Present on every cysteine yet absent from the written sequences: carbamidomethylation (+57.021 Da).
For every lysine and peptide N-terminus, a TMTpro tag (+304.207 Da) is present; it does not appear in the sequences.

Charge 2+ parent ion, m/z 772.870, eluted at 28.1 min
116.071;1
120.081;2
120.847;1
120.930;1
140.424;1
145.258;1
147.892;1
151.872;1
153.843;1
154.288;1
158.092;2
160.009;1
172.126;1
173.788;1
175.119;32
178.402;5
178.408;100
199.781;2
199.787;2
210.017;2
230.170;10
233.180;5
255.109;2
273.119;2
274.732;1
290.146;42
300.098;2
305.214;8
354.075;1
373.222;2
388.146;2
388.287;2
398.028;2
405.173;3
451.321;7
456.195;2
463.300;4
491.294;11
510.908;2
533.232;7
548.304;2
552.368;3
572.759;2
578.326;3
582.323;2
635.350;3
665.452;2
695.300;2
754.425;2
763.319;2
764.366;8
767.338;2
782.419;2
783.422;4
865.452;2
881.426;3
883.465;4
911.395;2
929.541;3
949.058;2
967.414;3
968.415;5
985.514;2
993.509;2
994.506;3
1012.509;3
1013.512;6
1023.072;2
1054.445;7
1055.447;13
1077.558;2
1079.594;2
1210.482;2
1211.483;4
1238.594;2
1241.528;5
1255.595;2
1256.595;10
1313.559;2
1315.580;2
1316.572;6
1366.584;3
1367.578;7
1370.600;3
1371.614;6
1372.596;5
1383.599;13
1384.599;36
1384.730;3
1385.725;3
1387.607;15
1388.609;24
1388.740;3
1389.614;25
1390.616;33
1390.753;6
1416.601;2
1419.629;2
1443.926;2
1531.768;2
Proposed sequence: WSGFTEQDDR
Est. probability: 99%
Lower-ranked matches: n/a
Intensity explained: 25%; Bonds covered: 9 of 9; Protein: Rho GTPase-activating protein 21 (ARHGAP21, Q5T5U3); Observed mass: 1543.725 Da
Ion assignments: 175.119 is y(1); 290.146 is y(2); 405.173 is y(3); 533.232 is y(4); 763.319 is y(6); 967.414 is y(8); 1054.445 is y(9); 491.294 is b(1); 578.326 is b(2); 635.350 is b(3); 782.419 is b(4); 883.465 is b(5); 1012.509 is b(6); 1255.595 is b(8); 158.092 is y(1)-NH3; 273.119 is y(2)-NH3; 388.146 is y(3)-NH3; 865.452 is b(5)-H2O; 994.506 is b(6)-H2O; 463.300 is a(1); 754.425 is a(4); 120.081 is Imm-F; 305.214 is tag ion

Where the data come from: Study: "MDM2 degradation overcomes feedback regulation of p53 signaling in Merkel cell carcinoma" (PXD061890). The biological source of the sample is Homo sapiens. Digestion was done with trypsin. Fragmentation was carried out by HCD, with Orbitrap Fusion Lumos as the instrument.